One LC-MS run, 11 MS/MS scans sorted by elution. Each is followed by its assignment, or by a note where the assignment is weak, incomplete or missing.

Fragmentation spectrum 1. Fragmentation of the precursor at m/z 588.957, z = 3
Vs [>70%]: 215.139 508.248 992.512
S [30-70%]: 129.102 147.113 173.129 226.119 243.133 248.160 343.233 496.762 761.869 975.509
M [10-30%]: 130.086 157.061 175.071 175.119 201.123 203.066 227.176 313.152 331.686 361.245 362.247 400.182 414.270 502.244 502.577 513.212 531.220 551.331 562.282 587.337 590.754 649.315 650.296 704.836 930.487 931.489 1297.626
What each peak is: no assignments
Peptide: no confident match

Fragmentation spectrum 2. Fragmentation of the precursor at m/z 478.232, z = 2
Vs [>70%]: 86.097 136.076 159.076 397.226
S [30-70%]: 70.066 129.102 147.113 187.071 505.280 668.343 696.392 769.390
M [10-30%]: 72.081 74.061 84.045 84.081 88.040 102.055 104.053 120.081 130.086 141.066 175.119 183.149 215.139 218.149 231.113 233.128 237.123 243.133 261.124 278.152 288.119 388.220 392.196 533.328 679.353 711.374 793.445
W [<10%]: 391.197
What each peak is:
147.113 → y1+ +K
278.152 → y2+ +M
392.196 → y3+ +N
505.280 → y4+ +L
668.343 → y5+ +Y
769.390 → y6+ +T
187.071 → b2+ +DA
288.119 → b3+ +T
129.102 → y1-H2O+
130.086 → y1-NH3+
261.124 → y2-NH3+
88.040 → a1+
159.076 → a2+
391.197 → internal YLN
74.061 → immonium T
84.081 → immonium K-NH3
86.097 → immonium L/I
104.053 → immonium M
136.076 → immonium Y
Peptide: DATYLNMK (95%)

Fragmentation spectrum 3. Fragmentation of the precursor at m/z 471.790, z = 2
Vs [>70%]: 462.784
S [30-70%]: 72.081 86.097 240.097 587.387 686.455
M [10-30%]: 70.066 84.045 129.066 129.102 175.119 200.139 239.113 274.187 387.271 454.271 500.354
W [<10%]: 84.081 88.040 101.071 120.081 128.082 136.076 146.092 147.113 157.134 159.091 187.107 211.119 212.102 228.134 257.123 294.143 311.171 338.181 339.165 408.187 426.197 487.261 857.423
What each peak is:
175.119 → y1+ +R
274.187 → y2+ +V
387.271 → y3+ +L
500.354 → y4+ +L
587.387 → y5+ +S
686.455 → y6+ +V
257.123 → b2+ +QQ
239.113 → b2-H2O+
240.097 → b2-NH3+
338.181 → b3-H2O+
339.165 → b3-NH3+
426.197 → b4-NH3+
101.071 → a1+
462.784 → prec-H2O++
187.107 → internal VS
200.139 → internal QV-CO
228.134 → internal QV
72.081 → immonium V
84.045 → immonium Q-NH3
86.097 → immonium L/I
Peptide: QQVSLLVR (98%)

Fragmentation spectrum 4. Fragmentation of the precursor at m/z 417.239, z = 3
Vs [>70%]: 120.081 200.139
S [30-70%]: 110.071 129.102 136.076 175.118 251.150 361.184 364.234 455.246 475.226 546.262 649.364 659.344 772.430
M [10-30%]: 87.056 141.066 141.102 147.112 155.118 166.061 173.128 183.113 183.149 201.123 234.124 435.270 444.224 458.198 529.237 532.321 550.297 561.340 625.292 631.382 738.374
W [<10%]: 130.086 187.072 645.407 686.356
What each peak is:
175.118 → y1+ +R
361.184 → y3+ +GE
475.226 → y4+ +N
546.262 → y5+ +A
659.344 → y6+ +I
772.430 → y7+ +L
455.246 → y8++ +H
458.198 → y4-NH3+
529.237 → y5-NH3+
87.056 → a1+
200.139 → a2+
187.072 → internal GE
251.150 → internal IH
364.234 → internal IIH
435.270 → internal HLIA
110.071 → immonium H
Peptide: NIIHLIANGER (99%)

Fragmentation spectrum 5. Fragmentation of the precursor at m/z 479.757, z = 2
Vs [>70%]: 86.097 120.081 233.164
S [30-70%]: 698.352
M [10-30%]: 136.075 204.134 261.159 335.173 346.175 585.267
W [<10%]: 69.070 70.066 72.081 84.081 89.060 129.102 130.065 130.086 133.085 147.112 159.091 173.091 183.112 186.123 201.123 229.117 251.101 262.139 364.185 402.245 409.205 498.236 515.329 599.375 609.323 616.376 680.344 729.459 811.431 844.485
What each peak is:
147.112 → y1+ +K
204.134 → y2+ +G
335.173 → y3+ +M
498.236 → y4+ +Y
585.267 → y5+ +S
698.352 → y6+ +L
811.431 → y7+ +I
261.159 → b2+ +FI
129.102 → y1-H2O+
130.086 → y1-NH3+
186.123 → y2-H2O+
680.344 → y6-H2O+
233.164 → a2+
183.112 → internal LS-H2O
201.123 → internal LS
251.101 → internal SY
346.175 → internal LSY-H2O
364.185 → internal LSY
84.081 → immonium K-NH3
86.097 → immonium L/I
120.081 → immonium F
136.075 → immonium Y
Peptide: FILSYMGK (99%)

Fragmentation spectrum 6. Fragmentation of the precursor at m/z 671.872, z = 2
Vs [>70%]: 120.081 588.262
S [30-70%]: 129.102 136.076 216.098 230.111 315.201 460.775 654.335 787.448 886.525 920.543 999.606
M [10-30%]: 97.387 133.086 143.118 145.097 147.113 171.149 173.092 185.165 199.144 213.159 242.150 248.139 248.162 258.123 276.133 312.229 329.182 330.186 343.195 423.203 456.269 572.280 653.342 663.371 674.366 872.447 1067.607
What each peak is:
147.113 → y1+ +K
248.162 → y2+ +T
920.543 → y8+
460.775 → y8++
1067.607 → y9+ +F
276.133 → b2+ +QF
423.203 → b3+ +F
129.102 → y1-H2O+
258.123 → b2-H2O+
248.139 → a2+
120.081 → immonium F
136.076 → immonium Y
Peptide: QFFPSVIYITK (45%)

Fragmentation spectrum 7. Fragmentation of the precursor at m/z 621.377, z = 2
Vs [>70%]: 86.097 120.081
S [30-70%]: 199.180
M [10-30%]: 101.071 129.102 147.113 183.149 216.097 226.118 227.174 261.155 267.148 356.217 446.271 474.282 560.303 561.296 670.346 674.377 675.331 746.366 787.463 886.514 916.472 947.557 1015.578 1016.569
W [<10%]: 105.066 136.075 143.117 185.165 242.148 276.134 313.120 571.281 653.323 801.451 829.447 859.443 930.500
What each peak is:
446.271 → y4+
561.296 → y5+ +D
674.377 → y6+ +L
787.463 → y7+ +L
1015.578 → y9+ +EV
227.174 → b2+ +LI
356.217 → b3+ +E
199.180 → a2+
86.097 → immonium L/I
Peptide: LIEVLLDGLTR (95%)

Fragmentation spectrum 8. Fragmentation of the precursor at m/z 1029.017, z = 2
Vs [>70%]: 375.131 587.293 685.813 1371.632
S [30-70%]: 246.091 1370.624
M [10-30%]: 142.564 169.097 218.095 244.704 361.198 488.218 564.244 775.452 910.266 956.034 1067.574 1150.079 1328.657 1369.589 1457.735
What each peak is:
775.452 → y7+
1067.574 → y9+ +YE
1328.657 → y11+ +NF
246.091 → b2+ +NM
375.131 → b3+ +E
488.218 → b4+ +L
218.095 → a2+
Peptide: NMELLQNFYETTLEALK (90%)

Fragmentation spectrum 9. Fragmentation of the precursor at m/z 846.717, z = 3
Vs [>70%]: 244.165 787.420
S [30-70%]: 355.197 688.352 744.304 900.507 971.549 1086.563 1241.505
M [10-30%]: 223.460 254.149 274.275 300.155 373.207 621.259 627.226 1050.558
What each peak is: no assignments
Peptide: unidentified

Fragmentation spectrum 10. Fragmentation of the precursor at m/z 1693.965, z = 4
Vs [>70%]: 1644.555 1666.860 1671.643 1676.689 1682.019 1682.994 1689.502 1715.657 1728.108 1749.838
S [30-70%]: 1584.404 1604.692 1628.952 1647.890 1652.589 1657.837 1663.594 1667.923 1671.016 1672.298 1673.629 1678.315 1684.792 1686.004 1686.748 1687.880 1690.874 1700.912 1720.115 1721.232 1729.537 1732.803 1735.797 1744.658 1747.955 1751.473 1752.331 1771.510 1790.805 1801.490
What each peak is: no assignments
Peptide: unidentified

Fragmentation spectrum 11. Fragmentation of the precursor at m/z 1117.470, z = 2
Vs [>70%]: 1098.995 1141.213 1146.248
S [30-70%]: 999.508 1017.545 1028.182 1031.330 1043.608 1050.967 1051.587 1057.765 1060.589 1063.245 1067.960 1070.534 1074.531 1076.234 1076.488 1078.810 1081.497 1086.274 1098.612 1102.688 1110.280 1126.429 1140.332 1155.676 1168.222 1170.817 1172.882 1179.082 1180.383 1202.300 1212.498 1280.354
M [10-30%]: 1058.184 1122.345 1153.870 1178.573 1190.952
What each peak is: no assignments
Peptide: unknown

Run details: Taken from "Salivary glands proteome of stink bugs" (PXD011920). Sample conditions: material: salivary glands (mature females); extract: soluble protein, trypsin digest. For digestion, trypsin was used. Instrument for these spectra: Q Exactive Plus.